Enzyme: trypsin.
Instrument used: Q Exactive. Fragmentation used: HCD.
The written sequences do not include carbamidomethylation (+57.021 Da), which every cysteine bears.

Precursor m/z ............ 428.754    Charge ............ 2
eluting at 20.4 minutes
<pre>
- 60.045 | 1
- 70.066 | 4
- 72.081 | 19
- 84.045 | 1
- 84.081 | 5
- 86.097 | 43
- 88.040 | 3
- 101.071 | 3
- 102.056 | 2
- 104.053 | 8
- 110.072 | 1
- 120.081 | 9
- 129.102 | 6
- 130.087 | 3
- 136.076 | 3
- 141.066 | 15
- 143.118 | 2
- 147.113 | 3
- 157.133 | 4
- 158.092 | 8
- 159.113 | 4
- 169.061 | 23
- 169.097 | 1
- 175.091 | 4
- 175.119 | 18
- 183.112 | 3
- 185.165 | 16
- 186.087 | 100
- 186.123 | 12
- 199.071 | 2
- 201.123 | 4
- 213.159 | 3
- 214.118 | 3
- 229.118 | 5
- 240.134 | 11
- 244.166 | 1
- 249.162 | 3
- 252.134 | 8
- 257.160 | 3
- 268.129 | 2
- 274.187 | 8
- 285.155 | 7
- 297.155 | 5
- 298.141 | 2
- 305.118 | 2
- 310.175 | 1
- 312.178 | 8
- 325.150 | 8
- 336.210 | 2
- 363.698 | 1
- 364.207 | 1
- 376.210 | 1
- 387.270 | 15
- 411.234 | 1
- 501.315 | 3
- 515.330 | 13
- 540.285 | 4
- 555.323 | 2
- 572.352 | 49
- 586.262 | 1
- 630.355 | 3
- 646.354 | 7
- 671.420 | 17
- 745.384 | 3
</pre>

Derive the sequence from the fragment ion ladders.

The neutral mass is 855.493 Da for the 2+ precursor at m/z 428.754.

y series read C-terminus first; origin at water plus a proton (19.018):
y1 175.119: +156.101 = R
y2 274.187: +99.068 = V
y3 387.270: +113.083 = L/I
y4 515.330: +128.060 = Q
y5 572.352: +57.022 = G
y6 671.420: +99.068 = V
From the last y ion to the whole peptide (MH+): 185.08 = a gap that could be A + N, or G + Q

With a proton (1.007) as the starting point, the b ladder from the N-terminus reads:
b2 186.087: +185.080 = a gap that could be A + N, or G + Q
b3 285.155: +99.068 = V

From these steps alone: <185.080>VGQLVR. L = Leu or Ile.

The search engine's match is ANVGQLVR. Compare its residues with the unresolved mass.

- AN: calculated 185.080, observed 185.080
Total: 855.493 Da calculated, 855.493 Da from the precursor.

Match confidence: very strong
Identified fragments: 175.119 [y1]; 274.187 [y2]; 387.270 [y3]; 515.330 [y4]; 572.352 [y5]; 671.420 [y6]; 336.210 [y6++]; 186.087 [b2]; 285.155 [b3]; 555.323 [y5-NH3]; 169.061 [b2-NH3]; 268.129 [b3-NH3]; 325.150 [b4-NH3]; 158.092 [a2]; 257.160 [a3]; 185.165 [LV-CO internal]; 186.123 [NV-CO internal]; 213.159 [LV internal]; 214.118 [NV internal]; 72.081 [Imm-V]; 84.045 [Imm-Q-NH3]; 86.097 [Imm-L/I]; 101.071 [Imm-Q]